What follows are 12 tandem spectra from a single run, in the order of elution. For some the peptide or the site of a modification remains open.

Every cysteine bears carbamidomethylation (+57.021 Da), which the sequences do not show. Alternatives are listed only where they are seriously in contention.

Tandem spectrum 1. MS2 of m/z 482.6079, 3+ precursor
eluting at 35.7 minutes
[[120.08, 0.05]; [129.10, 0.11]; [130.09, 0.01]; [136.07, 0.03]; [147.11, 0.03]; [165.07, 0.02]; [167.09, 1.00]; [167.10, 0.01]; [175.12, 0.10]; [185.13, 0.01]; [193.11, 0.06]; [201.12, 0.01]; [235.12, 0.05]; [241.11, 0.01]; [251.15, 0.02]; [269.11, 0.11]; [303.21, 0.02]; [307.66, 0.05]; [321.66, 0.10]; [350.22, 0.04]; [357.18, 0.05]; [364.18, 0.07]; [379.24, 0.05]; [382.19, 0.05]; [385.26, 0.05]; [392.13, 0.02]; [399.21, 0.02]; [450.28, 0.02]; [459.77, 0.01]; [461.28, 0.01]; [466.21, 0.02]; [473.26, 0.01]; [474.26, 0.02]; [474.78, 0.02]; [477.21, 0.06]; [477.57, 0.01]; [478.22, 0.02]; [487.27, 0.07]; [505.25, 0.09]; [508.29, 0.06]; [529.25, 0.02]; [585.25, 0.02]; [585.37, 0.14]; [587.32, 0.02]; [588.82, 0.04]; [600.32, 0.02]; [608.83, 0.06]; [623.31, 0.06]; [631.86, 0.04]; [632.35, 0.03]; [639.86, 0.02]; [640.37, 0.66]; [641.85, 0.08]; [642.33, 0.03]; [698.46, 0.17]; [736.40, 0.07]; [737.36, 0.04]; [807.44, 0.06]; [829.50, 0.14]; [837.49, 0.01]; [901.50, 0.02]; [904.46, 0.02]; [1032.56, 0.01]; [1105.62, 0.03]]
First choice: unassigned
Seems to contain ions of: RNYAHALDGLYR, 3+, precursor 483.58. Ions: 175.12 = y1, 505.25 = b4, 508.29 = y4, 623.31 = y5, 736.40 = y6, 807.44 = y7

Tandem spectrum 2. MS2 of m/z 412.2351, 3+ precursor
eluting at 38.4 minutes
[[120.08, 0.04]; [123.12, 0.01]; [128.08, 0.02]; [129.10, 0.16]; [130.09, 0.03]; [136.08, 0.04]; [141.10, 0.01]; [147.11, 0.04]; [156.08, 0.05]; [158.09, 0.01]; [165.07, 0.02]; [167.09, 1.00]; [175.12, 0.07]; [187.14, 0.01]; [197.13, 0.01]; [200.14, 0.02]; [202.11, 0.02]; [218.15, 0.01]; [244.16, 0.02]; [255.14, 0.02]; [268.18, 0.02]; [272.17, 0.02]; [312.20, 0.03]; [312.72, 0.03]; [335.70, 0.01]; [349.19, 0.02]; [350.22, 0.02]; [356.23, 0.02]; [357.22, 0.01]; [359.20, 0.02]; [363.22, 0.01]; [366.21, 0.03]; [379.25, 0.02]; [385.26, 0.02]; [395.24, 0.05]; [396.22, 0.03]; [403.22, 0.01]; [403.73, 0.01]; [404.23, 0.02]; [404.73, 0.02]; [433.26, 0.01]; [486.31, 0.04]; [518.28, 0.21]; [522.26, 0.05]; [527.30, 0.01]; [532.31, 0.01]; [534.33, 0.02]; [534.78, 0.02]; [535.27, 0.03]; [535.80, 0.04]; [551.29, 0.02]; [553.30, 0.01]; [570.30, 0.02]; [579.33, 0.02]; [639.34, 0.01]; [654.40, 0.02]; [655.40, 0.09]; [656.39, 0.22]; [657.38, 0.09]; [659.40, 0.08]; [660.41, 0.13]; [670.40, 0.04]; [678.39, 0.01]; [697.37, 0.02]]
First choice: no reliable match

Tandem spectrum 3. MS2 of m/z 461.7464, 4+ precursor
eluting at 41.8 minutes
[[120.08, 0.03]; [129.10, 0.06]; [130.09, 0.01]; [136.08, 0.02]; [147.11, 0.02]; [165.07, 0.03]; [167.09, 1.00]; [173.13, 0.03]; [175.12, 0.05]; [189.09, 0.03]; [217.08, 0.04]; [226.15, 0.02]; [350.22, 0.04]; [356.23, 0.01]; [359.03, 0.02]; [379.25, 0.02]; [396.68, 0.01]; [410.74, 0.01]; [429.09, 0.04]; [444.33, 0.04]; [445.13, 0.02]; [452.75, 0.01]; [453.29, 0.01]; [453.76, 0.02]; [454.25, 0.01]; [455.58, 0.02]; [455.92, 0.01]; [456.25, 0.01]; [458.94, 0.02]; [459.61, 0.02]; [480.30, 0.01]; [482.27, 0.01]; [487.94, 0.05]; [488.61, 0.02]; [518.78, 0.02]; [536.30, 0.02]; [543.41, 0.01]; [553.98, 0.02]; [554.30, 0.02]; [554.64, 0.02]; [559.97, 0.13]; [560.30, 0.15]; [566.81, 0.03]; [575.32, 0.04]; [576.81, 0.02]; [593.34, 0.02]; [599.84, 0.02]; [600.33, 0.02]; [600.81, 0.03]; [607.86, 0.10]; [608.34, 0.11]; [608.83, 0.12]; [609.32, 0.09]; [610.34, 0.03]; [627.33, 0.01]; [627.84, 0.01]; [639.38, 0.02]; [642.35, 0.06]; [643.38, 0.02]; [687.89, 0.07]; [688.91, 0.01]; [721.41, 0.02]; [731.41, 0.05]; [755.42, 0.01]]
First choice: unidentified

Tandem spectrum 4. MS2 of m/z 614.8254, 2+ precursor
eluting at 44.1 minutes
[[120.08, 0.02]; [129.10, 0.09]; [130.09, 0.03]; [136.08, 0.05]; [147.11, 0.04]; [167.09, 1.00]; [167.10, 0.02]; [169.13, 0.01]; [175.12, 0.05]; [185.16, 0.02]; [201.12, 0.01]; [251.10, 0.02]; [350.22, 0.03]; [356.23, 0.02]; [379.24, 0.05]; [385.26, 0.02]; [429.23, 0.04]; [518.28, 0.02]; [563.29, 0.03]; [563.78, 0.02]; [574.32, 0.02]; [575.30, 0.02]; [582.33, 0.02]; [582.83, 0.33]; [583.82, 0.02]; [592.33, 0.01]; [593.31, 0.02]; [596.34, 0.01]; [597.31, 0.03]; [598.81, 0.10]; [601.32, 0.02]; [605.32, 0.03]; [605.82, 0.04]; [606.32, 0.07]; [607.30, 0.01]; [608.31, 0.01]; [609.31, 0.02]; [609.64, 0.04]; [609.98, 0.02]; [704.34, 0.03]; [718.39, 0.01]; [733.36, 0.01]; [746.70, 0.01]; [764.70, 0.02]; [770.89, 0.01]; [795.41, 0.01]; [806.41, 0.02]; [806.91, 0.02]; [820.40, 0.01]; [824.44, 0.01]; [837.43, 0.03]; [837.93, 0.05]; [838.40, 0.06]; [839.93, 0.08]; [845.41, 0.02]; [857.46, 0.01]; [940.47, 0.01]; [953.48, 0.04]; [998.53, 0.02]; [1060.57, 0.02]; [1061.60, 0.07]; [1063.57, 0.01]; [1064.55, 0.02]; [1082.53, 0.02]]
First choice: KEPEINIEEK
Assignment confidence: 0.40
Alternatives: another sequence or form, probability 0.60
Fragment ions: 129.10 = y1-H2O, 130.09 = y1-NH3, 147.11 = y1, 518.28 = y4, 597.31 = b5, 605.82 = p-H2O^2, 824.44 = b7, 953.48 = b8, 1082.53 = b9

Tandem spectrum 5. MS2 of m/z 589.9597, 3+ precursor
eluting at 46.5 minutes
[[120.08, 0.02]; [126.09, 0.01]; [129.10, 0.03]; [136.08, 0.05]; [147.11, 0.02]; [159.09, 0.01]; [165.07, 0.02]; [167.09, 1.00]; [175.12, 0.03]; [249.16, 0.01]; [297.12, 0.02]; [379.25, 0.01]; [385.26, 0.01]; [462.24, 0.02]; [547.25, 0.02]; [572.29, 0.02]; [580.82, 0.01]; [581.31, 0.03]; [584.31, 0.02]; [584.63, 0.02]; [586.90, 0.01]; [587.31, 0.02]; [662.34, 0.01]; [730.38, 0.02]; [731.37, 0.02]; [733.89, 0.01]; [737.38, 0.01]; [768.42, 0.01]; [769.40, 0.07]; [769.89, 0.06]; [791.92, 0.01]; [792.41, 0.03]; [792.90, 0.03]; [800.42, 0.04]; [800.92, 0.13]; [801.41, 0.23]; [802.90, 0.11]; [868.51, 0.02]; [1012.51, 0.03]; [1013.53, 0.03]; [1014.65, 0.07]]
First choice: no reliable match

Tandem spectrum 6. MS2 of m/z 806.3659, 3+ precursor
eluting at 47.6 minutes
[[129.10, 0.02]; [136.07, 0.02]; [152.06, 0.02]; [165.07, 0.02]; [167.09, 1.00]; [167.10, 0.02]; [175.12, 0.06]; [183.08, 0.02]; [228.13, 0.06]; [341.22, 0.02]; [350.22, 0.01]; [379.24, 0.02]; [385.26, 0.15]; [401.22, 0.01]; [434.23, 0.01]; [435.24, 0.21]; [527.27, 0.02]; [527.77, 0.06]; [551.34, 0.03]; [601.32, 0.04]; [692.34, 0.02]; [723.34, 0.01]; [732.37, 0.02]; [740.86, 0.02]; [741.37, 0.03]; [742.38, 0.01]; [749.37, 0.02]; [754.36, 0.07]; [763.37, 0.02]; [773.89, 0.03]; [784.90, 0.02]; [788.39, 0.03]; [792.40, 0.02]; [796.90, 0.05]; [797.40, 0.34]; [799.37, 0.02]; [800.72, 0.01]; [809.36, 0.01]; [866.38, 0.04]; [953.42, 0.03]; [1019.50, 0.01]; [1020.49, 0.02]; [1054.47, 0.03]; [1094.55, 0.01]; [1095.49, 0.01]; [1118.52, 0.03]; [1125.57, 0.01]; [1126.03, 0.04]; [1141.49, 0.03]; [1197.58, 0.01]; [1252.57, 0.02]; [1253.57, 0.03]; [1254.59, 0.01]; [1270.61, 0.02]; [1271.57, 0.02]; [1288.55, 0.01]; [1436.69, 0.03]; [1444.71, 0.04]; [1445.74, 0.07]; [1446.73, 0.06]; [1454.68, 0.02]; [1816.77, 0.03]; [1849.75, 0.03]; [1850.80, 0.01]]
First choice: unassigned

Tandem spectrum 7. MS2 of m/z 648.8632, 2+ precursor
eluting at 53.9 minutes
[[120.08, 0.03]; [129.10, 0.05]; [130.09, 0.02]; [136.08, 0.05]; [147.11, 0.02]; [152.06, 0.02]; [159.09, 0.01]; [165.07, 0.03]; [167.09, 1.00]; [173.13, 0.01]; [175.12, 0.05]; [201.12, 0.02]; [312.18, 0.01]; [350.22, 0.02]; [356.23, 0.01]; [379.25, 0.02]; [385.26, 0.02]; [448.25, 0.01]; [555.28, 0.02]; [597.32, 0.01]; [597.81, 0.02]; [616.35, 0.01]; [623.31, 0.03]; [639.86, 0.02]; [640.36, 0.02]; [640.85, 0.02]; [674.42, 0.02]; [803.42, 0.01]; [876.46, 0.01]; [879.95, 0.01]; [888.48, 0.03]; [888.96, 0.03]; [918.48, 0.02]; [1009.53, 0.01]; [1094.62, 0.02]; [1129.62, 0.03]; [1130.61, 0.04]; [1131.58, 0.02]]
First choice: HKLAAMQTQLR
Assignment confidence: 0.65
Alternatives: another sequence or form, probability 0.35
Fragment ions: 175.12 = y1, 379.25 = b3, 639.86 = p-H2O^2, 640.36 = p-NH3^2, 918.48 = y8, 1009.53 = b9

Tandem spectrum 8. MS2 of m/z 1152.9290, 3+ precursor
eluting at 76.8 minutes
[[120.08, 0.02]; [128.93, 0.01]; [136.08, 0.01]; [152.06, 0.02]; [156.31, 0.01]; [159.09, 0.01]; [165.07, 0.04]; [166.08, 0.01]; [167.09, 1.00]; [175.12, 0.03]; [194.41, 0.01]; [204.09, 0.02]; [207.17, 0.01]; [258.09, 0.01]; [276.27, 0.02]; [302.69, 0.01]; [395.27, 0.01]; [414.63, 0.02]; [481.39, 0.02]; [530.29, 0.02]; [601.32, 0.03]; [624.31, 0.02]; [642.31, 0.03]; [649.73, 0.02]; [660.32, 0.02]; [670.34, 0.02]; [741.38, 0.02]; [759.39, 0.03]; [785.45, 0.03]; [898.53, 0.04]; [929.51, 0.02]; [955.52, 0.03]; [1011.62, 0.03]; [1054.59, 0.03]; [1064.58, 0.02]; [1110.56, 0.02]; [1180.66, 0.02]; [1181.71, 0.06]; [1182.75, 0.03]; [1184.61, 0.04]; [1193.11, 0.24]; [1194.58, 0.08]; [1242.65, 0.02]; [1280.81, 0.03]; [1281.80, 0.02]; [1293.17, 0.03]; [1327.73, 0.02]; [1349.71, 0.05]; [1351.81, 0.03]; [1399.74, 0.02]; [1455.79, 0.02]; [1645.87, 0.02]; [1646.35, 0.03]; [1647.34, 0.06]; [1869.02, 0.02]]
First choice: AASTESLVLTVPCGSDSTNSQAVGLLLALAAHFR
Assignment confidence: 0.90
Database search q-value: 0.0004; Taxon: Homo sapiens
Fragment ions: 120.08 = imm F, 175.12 = y1, 530.29 = y4, 601.32 = y5, 642.31 = b7-H2O, 660.32 = b7, 741.38 = b8-H2O, 759.39 = b8, 785.45 = y7, 898.53 = y8, 955.52 = b10-H2O, 1011.62 = y9, 1054.59 = b11-H2O, 1064.58 = y21^2, 1181.71 = y11, 1184.61 = y23-NH3^2, 1193.11 = y23^2, 1242.65 = y24^2, 1280.81 = y12, 1293.17 = y25^2, 1349.71 = y26^2, 1351.81 = y13, 1455.79 = y28^2, 1869.02 = y18

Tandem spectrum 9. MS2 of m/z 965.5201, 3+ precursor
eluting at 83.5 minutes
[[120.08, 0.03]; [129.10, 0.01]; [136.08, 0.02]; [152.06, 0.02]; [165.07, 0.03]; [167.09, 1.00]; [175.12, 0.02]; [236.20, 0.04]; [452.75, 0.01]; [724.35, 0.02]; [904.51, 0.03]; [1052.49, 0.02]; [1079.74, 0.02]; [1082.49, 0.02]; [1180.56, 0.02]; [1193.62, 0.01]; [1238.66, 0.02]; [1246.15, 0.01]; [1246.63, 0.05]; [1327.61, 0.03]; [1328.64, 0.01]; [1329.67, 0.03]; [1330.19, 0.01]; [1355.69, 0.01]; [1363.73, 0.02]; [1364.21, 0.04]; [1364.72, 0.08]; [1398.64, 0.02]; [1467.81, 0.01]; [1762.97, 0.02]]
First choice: LPLRLFLIIANTMAFQNDVYEWAR
Assignment confidence: 0.90
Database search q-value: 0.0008; Taxon: Homo sapiens
Fragment ions: 120.08 = imm F, 136.08 = imm Y, 175.12 = y1, 724.35 = y5, 1052.49 = y8, 1079.74 = b9, 1180.56 = y9, 1327.61 = y10, 1398.64 = y11

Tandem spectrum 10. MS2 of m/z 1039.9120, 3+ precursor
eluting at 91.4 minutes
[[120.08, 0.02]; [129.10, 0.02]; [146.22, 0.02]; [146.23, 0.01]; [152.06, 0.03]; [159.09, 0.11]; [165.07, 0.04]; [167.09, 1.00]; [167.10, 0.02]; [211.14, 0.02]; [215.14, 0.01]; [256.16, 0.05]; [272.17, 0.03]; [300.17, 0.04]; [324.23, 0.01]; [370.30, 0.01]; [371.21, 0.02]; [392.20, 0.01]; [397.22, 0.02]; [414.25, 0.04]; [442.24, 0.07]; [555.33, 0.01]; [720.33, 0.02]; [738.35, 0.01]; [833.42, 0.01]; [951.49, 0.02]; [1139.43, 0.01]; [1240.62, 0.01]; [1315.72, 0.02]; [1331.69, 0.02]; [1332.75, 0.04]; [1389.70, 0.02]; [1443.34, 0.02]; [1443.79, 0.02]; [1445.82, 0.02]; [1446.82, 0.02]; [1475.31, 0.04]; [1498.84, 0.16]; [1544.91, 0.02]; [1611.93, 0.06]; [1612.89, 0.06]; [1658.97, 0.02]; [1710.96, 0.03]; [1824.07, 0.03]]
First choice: unidentified

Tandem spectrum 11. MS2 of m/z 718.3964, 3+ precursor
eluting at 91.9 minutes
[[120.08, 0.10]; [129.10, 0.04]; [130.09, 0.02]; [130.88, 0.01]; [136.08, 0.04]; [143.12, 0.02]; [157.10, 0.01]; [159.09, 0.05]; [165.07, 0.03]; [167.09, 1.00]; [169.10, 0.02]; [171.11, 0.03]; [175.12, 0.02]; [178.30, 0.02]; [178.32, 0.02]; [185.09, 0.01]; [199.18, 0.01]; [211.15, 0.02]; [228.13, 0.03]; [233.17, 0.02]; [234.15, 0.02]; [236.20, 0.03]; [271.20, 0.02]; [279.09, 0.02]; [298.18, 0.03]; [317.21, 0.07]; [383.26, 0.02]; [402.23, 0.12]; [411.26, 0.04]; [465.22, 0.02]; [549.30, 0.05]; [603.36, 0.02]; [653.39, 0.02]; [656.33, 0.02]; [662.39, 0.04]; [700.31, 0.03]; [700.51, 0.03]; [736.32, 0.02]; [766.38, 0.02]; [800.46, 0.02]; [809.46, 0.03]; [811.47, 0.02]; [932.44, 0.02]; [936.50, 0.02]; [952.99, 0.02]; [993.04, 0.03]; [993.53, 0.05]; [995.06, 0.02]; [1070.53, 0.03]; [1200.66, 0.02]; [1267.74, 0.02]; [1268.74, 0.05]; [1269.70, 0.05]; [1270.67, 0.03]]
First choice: VAPSILIEFINM(+15.99)FLFPASK
Assignment confidence: 0.90
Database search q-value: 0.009; Taxon: Homo sapiens
Fragment ions: 120.08 = imm F, 129.10 = y1-H2O, 130.09 = y1-NH3, 143.12 = a2, 171.11 = b2, 234.15 = y2, 402.23 = y4, 549.30 = y5, 662.39 = y6, 809.46 = y7, 1070.53 = y9

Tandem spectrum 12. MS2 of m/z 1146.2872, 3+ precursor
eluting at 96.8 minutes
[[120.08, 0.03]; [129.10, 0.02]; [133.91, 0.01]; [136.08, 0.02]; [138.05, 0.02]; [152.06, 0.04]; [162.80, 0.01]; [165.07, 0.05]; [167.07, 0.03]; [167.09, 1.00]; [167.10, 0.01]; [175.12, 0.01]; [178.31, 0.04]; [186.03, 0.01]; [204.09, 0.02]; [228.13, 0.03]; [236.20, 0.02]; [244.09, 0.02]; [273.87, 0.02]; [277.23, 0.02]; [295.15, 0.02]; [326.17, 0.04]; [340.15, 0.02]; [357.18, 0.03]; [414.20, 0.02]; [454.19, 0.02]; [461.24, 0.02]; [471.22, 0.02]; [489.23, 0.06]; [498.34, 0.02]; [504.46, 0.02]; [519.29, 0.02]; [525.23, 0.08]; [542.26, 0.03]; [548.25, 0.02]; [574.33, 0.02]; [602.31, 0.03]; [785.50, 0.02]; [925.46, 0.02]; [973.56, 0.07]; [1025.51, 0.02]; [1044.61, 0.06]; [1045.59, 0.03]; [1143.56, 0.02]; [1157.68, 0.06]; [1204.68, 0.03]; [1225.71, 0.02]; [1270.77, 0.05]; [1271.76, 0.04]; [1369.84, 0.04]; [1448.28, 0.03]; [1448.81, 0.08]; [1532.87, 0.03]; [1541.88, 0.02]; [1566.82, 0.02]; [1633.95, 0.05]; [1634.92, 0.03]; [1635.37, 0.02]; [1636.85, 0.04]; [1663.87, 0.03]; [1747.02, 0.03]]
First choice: QDLNAPDLYIPTMAFITYVLLAGMALGIQKR
Assignment confidence: 0.90
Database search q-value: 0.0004; Taxon: Homo sapiens
Fragment ions: 120.08 = imm F, 136.08 = imm Y, 175.12 = y1, 244.09 = b2, 326.17 = int(PDL), 340.15 = b3-NH3, 357.18 = b3, 414.20 = int(DLNA), 454.19 = b4-NH3, 471.22 = b4, 489.23 = int(PDLY), 525.23 = b5-NH3, 542.26 = b5, 548.25 = int(PTMAF), 785.50 = y7, 973.56 = y9, 1044.61 = y10, 1143.56 = b10, 1157.68 = y11, 1270.77 = y12, 1369.84 = y13, 1448.28 = y26^2, 1633.95 = y15, 1747.02 = y16

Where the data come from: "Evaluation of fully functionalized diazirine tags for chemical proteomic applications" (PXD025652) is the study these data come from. In terms of species, the sample is from Homo sapiens. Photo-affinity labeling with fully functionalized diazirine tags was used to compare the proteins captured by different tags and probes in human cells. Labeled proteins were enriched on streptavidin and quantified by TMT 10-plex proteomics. Protease: trypsin. These are HCD spectra acquired on Orbitrap Fusion Lumos.